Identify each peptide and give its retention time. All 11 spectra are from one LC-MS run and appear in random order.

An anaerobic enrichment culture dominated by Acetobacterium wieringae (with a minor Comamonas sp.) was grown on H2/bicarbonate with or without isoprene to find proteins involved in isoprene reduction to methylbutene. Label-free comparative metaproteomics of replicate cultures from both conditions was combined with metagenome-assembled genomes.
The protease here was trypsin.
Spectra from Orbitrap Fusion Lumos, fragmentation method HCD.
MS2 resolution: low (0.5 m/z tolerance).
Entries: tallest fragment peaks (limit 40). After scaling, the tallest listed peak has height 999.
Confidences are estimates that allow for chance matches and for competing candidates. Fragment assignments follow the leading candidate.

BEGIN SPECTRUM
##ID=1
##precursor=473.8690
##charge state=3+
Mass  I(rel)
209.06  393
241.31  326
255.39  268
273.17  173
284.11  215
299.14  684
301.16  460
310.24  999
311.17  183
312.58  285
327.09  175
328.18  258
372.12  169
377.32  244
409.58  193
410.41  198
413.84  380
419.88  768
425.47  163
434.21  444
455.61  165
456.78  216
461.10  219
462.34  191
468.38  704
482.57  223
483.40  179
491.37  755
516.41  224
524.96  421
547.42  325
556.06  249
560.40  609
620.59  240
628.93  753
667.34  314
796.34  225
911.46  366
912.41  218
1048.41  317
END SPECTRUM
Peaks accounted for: y2 (310.24), y10^3 (419.88), b8^2 (491.37), y10^2 (628.93), y9^2 (560.40), b2 (301.16), b7^2 (434.21), y8^2 (524.96), b5^3 (209.06), y7 (911.46), y8 (1048.41), y5 (667.34), b5^2 (312.58), b4^2 (255.39), b8^3 (328.18), b9^2 (556.06), b6^2 (377.32), y6 (796.34), y7+i (912.41), a2 (273.17), b3 (372.12), b10^3 or b7-H2O^2 (425.47)
Peptide call: YHAHDENNEYK
Conf.: very strong, 99%
RT (min): 19.6

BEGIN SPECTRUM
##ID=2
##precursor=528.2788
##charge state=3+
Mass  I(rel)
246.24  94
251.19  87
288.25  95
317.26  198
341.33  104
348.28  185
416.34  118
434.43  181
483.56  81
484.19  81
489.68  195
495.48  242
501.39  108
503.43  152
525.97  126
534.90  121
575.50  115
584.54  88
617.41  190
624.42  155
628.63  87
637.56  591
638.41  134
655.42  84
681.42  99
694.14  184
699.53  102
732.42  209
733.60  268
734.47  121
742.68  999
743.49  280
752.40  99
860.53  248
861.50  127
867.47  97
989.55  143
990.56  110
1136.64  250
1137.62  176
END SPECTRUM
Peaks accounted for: y14^2 (742.68), y12^2 (637.56), y14-H2O^2 (733.60), y11 (1136.64), y9 (860.53), y10^2 or y14^3 (495.48), y7 (732.42), y3 (317.26), y6 (617.41), y13^2 (694.14), y11+i (1137.62), y5 (503.43), y10 (989.55), y9+i (861.50), y4 (416.34), b11-H2O^2 (575.50), y10+i (990.56), y2 (246.24), b11^2 (584.54)
Peptide call: VPLHFEGADNSVAVK
Conf.: very strong, 99%
RT (min): 30.0

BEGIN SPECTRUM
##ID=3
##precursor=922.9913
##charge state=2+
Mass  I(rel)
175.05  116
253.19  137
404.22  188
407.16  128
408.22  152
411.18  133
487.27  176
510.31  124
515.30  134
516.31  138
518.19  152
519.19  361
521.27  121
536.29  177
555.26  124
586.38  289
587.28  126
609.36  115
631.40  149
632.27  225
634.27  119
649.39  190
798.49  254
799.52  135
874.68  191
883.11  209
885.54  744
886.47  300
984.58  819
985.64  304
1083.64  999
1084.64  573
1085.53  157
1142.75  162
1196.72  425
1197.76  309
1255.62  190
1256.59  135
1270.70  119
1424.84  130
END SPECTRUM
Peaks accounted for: y11 (1083.64), y10 (984.58), y9 (885.54), y11+i (1084.64), y12 (1196.72), b4-NH3 (519.19), y12+i (1197.76), y10+i (985.64), y9+i (886.47), y6 (586.38), y8 (798.49), b5-NH3 (632.27), b5 (649.39), b3-NH3 (404.22), b4 (536.29), y5 (487.27), b4-H2O (518.19), b5-H2O (631.40), y8+i (799.52), y14 (1424.84), y6+i (587.28), y1 (175.05)
Peptide call: QYEDLIVVSPDVGGVVR
Conf.: very strong, 99%
RT (min): 37.6

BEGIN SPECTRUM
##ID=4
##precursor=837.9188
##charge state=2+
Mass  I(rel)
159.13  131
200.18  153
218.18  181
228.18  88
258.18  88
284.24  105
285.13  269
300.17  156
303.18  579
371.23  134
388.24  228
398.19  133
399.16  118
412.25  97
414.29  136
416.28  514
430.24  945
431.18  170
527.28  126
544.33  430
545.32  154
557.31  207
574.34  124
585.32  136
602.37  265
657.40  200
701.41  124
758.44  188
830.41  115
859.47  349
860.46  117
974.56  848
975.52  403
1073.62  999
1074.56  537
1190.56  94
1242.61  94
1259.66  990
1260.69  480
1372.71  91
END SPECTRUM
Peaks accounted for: y10 (1073.62), y11 (1259.66), y4 (430.24), y9 (974.56), b3 (303.18), y10+i (1074.56), b4 (416.28), y11+i (1260.69), y5 (544.33), y9+i (975.52), y8 (859.47), b3-H2O (285.13), b5 (602.37), a4 (388.24), y6 (657.40), y7 (758.44), y2 (218.18), y4+i (431.18), y5+i (545.32), y2-H2O (200.18), b5-NH3 (585.32), b4-H2O (398.19), Imm-W (159.13), y5-NH3 (527.28), b6 (701.41), a5 (574.34), y8+i (860.46), y4-H2O (412.25), y11-NH3 (1242.61), y12 (1372.71)
Peptide call: STNLWVDTTLNPDAK
Conf.: very strong, 99%
RT (min): 35.4

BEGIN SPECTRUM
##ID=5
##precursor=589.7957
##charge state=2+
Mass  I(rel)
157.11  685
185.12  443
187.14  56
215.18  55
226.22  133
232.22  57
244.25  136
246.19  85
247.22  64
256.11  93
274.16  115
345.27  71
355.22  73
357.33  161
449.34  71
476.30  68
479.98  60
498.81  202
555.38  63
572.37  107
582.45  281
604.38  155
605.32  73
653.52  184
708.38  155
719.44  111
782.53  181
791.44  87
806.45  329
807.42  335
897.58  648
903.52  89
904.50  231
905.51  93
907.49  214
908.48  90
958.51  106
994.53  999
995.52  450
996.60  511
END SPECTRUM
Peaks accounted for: y9 (994.53), a2 (157.11), y9+i (995.52), b2 (185.12), y7 (806.45), y8 (907.49), y5 (604.38), a3 (244.25), y6 (719.44), y8+i (908.48), y5+i (605.32), b4-H2O (355.22), y4 (476.30), y2 (232.22), y2-NH3 (215.18)
Peptide call: AISTSDQMLGR
Conf.: very strong, 99%
RT (min): 27.9

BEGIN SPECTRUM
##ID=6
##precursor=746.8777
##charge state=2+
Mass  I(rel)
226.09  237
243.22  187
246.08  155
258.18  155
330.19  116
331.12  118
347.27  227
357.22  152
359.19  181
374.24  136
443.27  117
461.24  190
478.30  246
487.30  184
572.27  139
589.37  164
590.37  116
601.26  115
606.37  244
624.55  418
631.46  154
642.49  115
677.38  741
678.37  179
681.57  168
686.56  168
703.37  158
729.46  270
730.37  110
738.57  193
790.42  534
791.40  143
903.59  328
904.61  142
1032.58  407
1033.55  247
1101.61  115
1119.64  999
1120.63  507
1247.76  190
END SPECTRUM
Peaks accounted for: y10 (1119.64), y6 (677.38), y7 (790.42), y10+i (1120.63), y11^2 (624.55), y9 (1032.58), y8 (903.59), y9+i (1033.55), y4 (478.30), y5 (606.37), y3 (347.27), y11 (1247.76), b4 (461.24), y6+i (678.37), y12^2 (681.57), y5-NH3 (589.37), b6 (703.37), y2-H2O (258.18), b2 (246.08), b3-NH3 (357.22), y7+i (791.40), y8+i (904.61), b5-H2O (572.27), b3 (374.24), b4-H2O (443.27), y3-NH3 or y6-H2O^2 (330.19), y10-H2O (1101.61)
Peptide call: MNKSELIAQMAEK
Conf.: very strong, 99%
RT (min): 29.9

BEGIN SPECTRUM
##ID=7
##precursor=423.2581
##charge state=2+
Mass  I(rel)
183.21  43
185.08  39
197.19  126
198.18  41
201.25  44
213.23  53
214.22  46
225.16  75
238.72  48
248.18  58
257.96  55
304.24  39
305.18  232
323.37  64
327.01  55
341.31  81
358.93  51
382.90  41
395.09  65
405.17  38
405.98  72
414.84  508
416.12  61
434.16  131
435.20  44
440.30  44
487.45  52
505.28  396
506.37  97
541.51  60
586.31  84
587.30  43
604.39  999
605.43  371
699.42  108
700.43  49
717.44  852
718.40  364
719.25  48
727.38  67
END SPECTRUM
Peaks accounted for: y6 (604.39), y7 (717.44), y5 (505.28), y6+i (605.43), y7+i (718.40), y3 (305.18), y4 (434.16), b7 (699.42), y5+i (506.37), y6-H2O (586.31), b3 (341.31), b2-NH3 (225.16), b3-H2O (323.37), y2 (248.18), y4+i (435.20)
Peptide call: KLVAEGTK
Conf.: very strong, 99%
RT (min): 20.7

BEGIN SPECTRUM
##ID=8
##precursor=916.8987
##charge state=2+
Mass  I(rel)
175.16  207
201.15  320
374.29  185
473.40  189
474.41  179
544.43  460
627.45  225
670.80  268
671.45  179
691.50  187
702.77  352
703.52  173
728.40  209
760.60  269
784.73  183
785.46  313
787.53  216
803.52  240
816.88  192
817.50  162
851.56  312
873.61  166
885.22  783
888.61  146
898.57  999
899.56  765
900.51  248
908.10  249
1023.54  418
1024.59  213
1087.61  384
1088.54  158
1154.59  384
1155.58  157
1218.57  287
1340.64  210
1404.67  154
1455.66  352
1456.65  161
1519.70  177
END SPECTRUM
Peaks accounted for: y5 (544.43), y10 (1087.61), y13^2 (702.77), b2 (201.15), b8-H2O or b15-H2O^2 (785.46), y11 (1218.57), y14^2 (760.60), p-H2O^2 (908.10), b8 (803.52), b7-H2O (728.40), y1 (175.16), y15^2 (816.88), y6 (691.50), y3 (374.29), y14 (1519.70), y10+i (1088.54), y13 (1404.67)
Peptide call: AEIDGEMGDSHM(+15.99)GLQAR
Conf.: strong, 90%
Lower-ranked matches: AEIDGEM(+15.99)GDSHMGLQAR (very weak, 10%)
The fragments leave the site open.
RT (min): 26.5

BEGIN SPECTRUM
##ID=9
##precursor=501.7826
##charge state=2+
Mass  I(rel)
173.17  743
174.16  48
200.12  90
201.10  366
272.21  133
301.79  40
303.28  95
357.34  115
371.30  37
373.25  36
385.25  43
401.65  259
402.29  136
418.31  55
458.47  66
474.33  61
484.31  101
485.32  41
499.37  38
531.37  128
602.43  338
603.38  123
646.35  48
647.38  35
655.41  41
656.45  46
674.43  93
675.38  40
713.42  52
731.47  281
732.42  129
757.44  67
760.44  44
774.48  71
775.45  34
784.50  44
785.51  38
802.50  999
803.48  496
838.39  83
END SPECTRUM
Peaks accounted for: y7 (802.50), a2 (173.17), y7+i (803.48), b2 (201.10), y5 (602.43), y6 (731.47), y7^2 (401.65), b3 (272.21), y6+i (732.42), y4 (531.37), y5+i (603.38), y6-H2O^2 (357.34), y2 (303.28), y8^2 (458.47), y3 (418.31), y6-H2O (713.42), y7-H2O (784.50), y5^2 (301.79), a4 (373.25)
Peptide call: SIAEALDRK
Conf.: very strong, 99%
RT (min): 26.5

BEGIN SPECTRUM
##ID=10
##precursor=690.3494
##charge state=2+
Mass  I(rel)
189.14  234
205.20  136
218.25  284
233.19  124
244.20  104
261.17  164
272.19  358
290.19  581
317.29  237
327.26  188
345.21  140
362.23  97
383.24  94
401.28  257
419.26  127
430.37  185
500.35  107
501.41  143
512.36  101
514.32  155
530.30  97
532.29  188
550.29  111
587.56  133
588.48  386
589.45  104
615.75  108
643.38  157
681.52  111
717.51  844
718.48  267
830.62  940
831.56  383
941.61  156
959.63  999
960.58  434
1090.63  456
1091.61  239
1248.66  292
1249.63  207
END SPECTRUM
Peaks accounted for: y9 (959.63), y8 (830.62), y7 (717.51), b3 (290.19), y10 (1090.63), y9+i (960.58), y6 (588.48), y8+i (831.56), b3-H2O (272.19), y12 (1248.66), y2 (218.25), y7+i (718.48), y10+i (1091.61), y3 (317.29), b2 (189.14), y12+i (1249.63), b5-H2O (532.29), y4 (430.37), y9-H2O (941.61), y5 (501.41), y11-H2O^2 (587.56), b5 (550.29), p-H2O^2 (681.52), y6+i (589.45)
Peptide call: MGTMEIESALVAK
Conf.: very strong, 99%
RT (min): 35.1

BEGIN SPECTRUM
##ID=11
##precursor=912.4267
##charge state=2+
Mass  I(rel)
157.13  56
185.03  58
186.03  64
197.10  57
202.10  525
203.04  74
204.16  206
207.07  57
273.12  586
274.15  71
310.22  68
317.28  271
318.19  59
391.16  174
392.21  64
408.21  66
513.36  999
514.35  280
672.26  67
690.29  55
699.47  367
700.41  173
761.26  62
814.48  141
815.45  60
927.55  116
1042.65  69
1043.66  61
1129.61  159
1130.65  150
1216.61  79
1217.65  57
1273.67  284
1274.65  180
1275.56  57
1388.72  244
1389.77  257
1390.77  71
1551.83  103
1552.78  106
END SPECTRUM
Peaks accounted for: y5 (513.36), b3 (273.12), b2 (202.10), y6 (699.47), y12 (1273.67), y5+i (514.35), y3 (317.28), y13+i (1389.77), y13 (1388.72), y2 (204.16), y12+i (1274.65), y6+i (700.41), y10 (1129.61), y7 (814.48), y8 (927.55), y14+i (1552.78), y14 (1551.83), y11 (1216.61), y9 (1042.65), a4 (408.21), y2-H2O (186.03), y7+i (815.45), b2-NH3 (185.03), y11+i (1217.65)
Peptide call: SNAYDGSSDLDWPVLGK
Conf.: very strong, 99%
RT (min): 37.2